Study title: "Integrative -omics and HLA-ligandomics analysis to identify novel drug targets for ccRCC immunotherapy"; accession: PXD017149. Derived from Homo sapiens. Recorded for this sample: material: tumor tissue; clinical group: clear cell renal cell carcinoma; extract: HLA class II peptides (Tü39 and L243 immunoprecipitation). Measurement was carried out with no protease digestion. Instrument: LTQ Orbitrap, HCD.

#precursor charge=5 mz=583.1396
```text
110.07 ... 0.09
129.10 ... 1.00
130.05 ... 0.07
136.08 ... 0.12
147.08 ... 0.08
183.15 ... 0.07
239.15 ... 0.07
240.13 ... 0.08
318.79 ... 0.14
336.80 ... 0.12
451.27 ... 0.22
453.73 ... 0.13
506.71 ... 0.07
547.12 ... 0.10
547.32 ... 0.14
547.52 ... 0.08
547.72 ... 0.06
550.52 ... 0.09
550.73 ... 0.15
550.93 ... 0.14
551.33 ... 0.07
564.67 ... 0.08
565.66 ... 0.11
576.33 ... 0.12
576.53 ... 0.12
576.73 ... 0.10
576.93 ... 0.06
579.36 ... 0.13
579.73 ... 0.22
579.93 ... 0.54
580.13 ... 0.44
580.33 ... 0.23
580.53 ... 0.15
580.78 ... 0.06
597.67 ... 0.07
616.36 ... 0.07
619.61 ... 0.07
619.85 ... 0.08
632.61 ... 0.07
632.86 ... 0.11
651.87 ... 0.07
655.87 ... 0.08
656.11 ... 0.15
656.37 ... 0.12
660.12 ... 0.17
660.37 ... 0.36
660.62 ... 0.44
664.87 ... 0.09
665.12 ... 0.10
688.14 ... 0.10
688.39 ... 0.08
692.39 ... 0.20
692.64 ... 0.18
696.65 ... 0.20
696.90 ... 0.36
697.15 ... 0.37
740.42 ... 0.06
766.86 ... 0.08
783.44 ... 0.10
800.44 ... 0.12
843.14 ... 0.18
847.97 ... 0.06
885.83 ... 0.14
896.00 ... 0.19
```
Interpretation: KKQKQNRPIPQWIRMKTGNKIRY, probability 0.90
Molecular formula: C130H219N43O31S | Monoisotopic mass: 2910.6603 Da | Error: +0.5 ppm | Intensity explained: 38% | Bonds covered: 8 of 22 | Precursor neutral mass: 2910.662 Da
Fragment annotation: 129.10 b2^2, 136.08 imm(Y), 451.27 y3, 579.36 y4, 579.73 parent-17^5, 579.93 parent-17^5 iso1, 580.13 parent-17^5 iso2, 580.33 parent-17^5 iso3, 597.67 y14^3, 740.42 b18^3, 783.44 y12^2, 800.44 y19^3, 843.14 y20^3, 885.83 y21^3, 896.00 y14^2